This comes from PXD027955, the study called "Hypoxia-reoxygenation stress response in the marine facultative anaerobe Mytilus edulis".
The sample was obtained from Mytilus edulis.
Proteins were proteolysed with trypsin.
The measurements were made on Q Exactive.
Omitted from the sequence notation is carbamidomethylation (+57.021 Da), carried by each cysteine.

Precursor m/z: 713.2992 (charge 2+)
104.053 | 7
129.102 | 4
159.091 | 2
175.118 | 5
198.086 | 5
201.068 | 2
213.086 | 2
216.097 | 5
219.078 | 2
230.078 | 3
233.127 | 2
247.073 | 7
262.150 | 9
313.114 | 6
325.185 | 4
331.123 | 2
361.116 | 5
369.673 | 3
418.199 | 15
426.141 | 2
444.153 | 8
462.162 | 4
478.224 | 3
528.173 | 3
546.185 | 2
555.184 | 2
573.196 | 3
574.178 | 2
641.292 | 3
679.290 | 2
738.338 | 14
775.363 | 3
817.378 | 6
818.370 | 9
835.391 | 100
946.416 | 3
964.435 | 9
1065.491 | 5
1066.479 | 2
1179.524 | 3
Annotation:
- y1 +R, 175.118
- y2 +S, 262.150
- y4 +SE, 478.224
- y5 +Y, 641.292
- y6 +P, 738.338
- y6++, 369.673
- y7 +P, 835.391
- y7++, 418.199
- y8 +E, 964.435
- y9 +T, 1065.491
- y10 +N, 1179.524
- b2 +MD, 247.073
- b3 +N, 361.116
- b4 +T, 462.162
- y7-H2O, 817.378
- y7-NH3, 818.370
- y8-H2O, 946.416
- b4-H2O, 444.153
- b5-H2O, 573.196
- b5-NH3, 574.178
- a2, 219.078
- int(NT-H2O), 198.086
- int(NT), 216.097
- int(DN), 230.078
- int(DNT-H2O), 313.114
- int(DNT), 331.123
- Imm-M, 104.053
Putative peptide: MDNTEPPYSESR
ID confidence: very high
Other possibilities: none found
Monoisotopic mass: 1424.5878 Da
Cleavages seen: 9 of 11
Precursor neutral mass: 1424.584 Da
Stretches of unproven order: M1-D2, S9-E10